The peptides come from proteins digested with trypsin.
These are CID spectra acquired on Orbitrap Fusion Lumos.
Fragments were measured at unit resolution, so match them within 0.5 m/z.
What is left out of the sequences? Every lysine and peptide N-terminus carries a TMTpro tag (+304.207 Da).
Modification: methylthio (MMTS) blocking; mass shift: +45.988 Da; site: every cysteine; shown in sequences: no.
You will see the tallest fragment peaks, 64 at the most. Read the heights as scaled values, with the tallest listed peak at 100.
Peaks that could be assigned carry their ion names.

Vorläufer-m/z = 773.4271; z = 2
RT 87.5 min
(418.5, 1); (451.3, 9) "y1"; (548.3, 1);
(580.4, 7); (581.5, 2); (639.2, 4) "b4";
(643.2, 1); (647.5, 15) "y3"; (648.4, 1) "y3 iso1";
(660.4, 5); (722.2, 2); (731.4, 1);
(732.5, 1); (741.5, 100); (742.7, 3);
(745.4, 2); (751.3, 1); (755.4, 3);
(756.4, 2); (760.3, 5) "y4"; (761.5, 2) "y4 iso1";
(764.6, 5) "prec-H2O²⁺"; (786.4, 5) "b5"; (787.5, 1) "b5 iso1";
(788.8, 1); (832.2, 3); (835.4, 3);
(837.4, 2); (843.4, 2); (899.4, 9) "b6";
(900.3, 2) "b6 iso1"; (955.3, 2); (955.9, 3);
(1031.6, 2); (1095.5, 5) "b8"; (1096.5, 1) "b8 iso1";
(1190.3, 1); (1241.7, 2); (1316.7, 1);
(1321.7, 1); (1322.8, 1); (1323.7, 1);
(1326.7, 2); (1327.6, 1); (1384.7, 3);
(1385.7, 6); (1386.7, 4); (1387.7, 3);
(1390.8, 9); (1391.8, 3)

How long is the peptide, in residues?
9 amino acid residues.

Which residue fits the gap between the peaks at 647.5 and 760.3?
Observed 112.8, residue mass 113.1, matched to leucine or isoleucine (L/I).

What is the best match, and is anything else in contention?
GGCAM[Oxidation]LPVK (99%)

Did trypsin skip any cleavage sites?
No, none.

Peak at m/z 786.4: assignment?
What appears at m/z 786.4 is b5, namely the first 5 residues (GGCAM), charge 1+.